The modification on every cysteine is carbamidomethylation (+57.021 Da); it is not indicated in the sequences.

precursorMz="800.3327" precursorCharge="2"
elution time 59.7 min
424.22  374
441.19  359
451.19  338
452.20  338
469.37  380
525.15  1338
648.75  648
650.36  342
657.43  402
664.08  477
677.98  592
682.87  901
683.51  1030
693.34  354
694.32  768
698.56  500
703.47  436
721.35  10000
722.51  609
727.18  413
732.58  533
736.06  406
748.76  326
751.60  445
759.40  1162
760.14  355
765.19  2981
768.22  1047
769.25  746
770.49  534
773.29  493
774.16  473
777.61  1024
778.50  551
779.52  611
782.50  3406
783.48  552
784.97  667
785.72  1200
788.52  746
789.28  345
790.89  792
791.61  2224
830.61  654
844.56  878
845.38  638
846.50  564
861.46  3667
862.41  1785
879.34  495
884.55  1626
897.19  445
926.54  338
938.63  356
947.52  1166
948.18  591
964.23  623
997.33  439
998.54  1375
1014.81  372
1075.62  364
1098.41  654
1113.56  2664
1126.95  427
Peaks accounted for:
  525.15 y_4+
  721.35 y_6+ +PV
  884.55 y_7+ +Y
  998.54 y_8+ +N
  1113.56 y_9+ +D
  879.34 b_7+
  1075.62 b_9+ +PV
  469.37 b_4-H2O+
  861.46 b_7-H2O+
  791.61 parent-H2O++
  722.51 y_6+ M+1
Proposed peptide: ENGWDNYPVCM(+15.99)AK (secure)
Modified residues: oxidation on M11 | Theoretical neutral mass: 1598.6494 Da | Error: +0.9 ppm | Matched intensity: 40% | Bonds covered: 5 of 12 | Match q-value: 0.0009 | Source protein: Formate--tetrahydrofolate ligase (fhs, A6QHR5) | Position in protein: 475-487 | Taxon: Staphylococcus aureus | Observed mass: 1598.651 Da

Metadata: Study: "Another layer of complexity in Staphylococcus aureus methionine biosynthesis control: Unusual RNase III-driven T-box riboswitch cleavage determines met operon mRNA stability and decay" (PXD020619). Sample organism: Staphylococcus aureus subsp. aureus str. Newman. Sample conditions: strain: Newman; material: cells; medium: chemically defined medium without methionine; treatment: methionine addition after methionine deprivation; dose: 10 mM methionine; time: 60 min after methionine addition; method: Orbitrap Elite, label-free. The digest was prepared with trypsin. Fragmentation: CID. Fragment m/z values are accurate only to about 0.5.